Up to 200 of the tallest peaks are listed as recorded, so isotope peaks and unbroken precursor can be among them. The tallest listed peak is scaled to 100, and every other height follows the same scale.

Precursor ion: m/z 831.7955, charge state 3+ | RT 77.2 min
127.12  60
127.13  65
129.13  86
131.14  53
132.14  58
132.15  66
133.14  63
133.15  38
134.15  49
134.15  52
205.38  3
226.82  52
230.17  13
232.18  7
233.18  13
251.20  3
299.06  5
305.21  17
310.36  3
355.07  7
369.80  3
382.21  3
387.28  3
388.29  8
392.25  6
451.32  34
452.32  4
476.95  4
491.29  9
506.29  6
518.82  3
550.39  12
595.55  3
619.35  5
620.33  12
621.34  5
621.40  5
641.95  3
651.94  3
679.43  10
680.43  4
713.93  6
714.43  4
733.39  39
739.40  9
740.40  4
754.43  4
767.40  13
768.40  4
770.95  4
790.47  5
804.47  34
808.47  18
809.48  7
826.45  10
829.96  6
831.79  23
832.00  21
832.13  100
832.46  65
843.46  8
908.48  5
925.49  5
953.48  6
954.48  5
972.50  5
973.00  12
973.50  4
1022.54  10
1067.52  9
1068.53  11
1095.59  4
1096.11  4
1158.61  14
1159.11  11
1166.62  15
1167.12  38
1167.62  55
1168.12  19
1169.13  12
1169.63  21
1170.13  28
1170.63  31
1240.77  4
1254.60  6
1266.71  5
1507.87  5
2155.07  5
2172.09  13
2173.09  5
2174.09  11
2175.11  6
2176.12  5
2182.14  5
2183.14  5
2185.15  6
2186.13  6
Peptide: (tmtpro)-SNNFWNWK(tmtpro)EEVK(tmtpro)
Match confidence: very high, 99%
Formula: C97[13C]21H176N22[15N]6O30
Mass error: +0.5 ppm
Share of listed intensity explained: 52%
Protein match: Serine aminopeptidase S33 domain-containing protein (Bd0878, Q6MPH6)
Protein's organism: Bdellovibrio bacteriovorus
Measured neutral mass: 2492.365 Da
Peak identities: tag reporter = 127.12; tag reporter = 127.13; tag reporter = 129.13; tag reporter = 131.14; tag reporter = 132.14; tag reporter = 132.15; tag reporter = 133.14; tag reporter = 133.15; tag reporter = 134.15; tag reporter = 134.15; tag ion = 305.21; b(1) = 392.25; y(1) = 451.32; y(1) M+1 = 452.32; b(2) = 506.29; y(2) = 550.39; b(3) = 620.33; b(3) M+1 = 621.34; y(3) = 679.43; y(3) M+1 = 680.43; y(6)++ = 713.93; y(6)++ M+1 = 714.43; a(4) = 739.40; a(4) M+1 = 740.40; b(4) = 767.40; b(4) M+1 = 768.40; y(7)++ = 770.95; y(4)-H2O = 790.47; y(4) = 808.47; y(4) M+1 = 809.48; p+++ = 831.79; b(8)++ = 843.46; a(5) = 925.49; b(5) = 953.48; b(5) M+1 = 954.48; b(10)++ = 972.50; b(6) = 1067.52; b(6) M+1 = 1068.53; y(5) = 1240.77

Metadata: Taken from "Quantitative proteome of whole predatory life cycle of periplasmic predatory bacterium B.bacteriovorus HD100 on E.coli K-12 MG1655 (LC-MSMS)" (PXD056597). The sample was obtained from Bdellovibrio bacteriovorus HD100. The sample: strain: HD100 and K-12 MG1655; material: cell pellet; genotype: wild type; medium: Ca/HEPES buffer. The digest was prepared with trypsin. The instrument used was Orbitrap Fusion Lumos.